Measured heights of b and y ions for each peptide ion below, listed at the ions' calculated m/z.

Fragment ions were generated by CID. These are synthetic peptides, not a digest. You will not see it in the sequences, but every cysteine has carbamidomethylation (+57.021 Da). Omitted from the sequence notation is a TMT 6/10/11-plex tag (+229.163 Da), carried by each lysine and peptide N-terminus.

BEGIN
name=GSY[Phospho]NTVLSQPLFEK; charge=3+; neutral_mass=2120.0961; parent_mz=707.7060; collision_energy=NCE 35
m/z|intensidad [%]|asignación
287.192|2|b(1)+
326.697|1|y(3)++
374.224|2|b(2)+
376.276|88|y(1)+
383.239|10|y(4)++
431.765|82|y(5)++
495.795|16|y(6)++
505.318|41|y(2)+
539.311|9|y(7)++
595.853|24|y(8)++
617.253|10|b(3)+
645.387|14|y(9)++
652.387|46|y(3)+
695.911|57|y(10)++
731.296|6|b(4)+
752.932|4|y(11)++
765.471|13|y(4)+
832.344|10|b(5)+
862.524|100|y(5)+
874.447|10|y(12)++
917.963|4|y(13)++
931.412|41|b(6)+
990.582|6|y(6)+
1044.496|21|b(7)+
1077.614|4|y(7)+
1131.528|4|b(8)+
1190.698|3|y(8)+
1259.587|35|b(9)+
END

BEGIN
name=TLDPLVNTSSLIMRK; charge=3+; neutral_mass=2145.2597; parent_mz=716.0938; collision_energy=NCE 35
m/z|intensidad [%]|asignación
331.218|3|b(1)+
376.276|4|y(1)+
444.302|3|b(2)+
445.296|1|y(5)++
532.377|2|y(2)+
559.329|41|b(3)+
639.874|3|y(9)++
656.382|2|b(4)+
663.417|2|y(3)+
689.408|7|y(10)++
745.950|1|y(11)++
769.466|5|b(5)+
776.501|2|y(4)+
794.476|100|y(12)++
851.990|5|y(13)++
868.534|5|b(6)+
886.003|2|b(14)++
889.585|1|y(5)+
908.532|5|y(14)++
976.617|2|y(6)+
1063.650|2|y(7)+
1164.697|1|y(8)+
1278.740|2|y(9)+
END

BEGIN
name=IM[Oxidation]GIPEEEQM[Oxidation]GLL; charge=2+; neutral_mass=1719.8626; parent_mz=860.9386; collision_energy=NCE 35
m/z|intensidad [%]|asignación
302.207|2|y(3)+
343.254|2|b(1)+
449.243|2|y(4)+
490.290|2|b(2)+
547.311|1|b(3)+
577.301|5|y(5)+
660.395|100|b(4)+
706.344|4|y(6)+
757.448|2|b(5)+
835.387|5|y(7)+
886.491|11|b(6)+
1015.533|9|b(7)+
1061.482|53|y(9)+
1144.576|10|b(8)+
1231.588|1|y(11)+
1272.634|10|b(9)+
1378.623|2|y(12)+
1419.670|16|b(10)+
1476.691|1|b(11)+
END